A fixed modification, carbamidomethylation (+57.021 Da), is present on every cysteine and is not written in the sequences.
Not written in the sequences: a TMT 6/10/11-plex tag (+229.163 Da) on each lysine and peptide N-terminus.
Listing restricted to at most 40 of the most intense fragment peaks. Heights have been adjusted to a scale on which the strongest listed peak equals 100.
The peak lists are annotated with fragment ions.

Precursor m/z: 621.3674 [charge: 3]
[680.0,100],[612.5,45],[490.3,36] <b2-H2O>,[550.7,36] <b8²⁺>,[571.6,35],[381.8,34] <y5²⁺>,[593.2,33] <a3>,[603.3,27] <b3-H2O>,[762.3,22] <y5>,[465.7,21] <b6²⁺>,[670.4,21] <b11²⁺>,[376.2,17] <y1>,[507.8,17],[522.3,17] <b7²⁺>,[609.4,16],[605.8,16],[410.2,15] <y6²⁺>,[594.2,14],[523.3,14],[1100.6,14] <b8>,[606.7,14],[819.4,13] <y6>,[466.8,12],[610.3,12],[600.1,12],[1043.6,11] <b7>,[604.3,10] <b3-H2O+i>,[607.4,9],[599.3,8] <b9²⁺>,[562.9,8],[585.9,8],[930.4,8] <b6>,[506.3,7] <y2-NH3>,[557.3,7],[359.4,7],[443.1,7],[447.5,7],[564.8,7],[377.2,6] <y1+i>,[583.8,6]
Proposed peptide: DYLPLVLGPAAM[Oxidation]K
Assignment confidence: secure, 99%
Modified residues: oxidation on M12 | Molecular formula: C81[13C]8H146N16[15N]2O22S | Intensity explained: 49% | Organism: Mus musculus | Observed mass: 1861.080 Da | Order not fixed by the main ion series: D1-V6

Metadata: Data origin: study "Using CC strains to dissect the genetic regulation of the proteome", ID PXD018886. Taxon: Mus musculus. Sample details: material: liver; strain: Collaborative Cross inbred strains (mixed); mixed: 10 Collaborative Cross mice of both sexes plus pooled reference channel. The digest was prepared with trypsin. Recorded with CID fragmentation (instrument: Orbitrap Fusion Lumos). MS2 resolution: low (0.5 m/z tolerance).